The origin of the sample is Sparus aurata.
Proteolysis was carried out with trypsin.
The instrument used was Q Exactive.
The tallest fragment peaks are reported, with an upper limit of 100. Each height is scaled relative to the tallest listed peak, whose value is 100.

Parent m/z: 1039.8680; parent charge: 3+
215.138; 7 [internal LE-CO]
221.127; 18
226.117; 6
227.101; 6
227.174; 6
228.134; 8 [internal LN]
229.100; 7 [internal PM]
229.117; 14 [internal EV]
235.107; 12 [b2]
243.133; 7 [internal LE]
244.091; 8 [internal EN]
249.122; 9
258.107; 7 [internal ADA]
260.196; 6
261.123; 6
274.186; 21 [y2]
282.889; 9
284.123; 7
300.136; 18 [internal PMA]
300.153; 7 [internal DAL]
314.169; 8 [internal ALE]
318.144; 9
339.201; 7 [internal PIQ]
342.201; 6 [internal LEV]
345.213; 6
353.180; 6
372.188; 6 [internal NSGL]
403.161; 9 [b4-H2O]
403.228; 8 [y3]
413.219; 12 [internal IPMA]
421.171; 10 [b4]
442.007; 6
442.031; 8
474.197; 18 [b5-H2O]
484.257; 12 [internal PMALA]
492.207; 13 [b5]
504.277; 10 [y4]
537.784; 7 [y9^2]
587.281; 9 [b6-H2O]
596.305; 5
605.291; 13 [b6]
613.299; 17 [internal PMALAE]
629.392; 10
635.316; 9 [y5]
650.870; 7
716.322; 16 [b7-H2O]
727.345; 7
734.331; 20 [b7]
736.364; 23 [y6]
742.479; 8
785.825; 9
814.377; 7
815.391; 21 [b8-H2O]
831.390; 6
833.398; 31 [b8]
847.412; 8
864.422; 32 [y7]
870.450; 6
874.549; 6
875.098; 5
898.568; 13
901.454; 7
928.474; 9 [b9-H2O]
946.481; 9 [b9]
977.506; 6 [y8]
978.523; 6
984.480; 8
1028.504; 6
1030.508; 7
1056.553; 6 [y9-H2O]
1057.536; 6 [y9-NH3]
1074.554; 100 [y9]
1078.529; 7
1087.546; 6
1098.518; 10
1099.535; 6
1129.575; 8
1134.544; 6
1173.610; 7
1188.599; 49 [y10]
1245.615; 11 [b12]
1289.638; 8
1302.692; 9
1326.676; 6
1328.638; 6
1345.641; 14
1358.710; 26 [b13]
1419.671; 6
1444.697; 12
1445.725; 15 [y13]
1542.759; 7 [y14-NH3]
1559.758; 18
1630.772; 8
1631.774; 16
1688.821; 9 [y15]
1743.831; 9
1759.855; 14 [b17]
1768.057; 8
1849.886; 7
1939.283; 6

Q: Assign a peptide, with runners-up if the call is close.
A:
1) SFADALEVIPMALAENSGLNPIQTMTEVR	good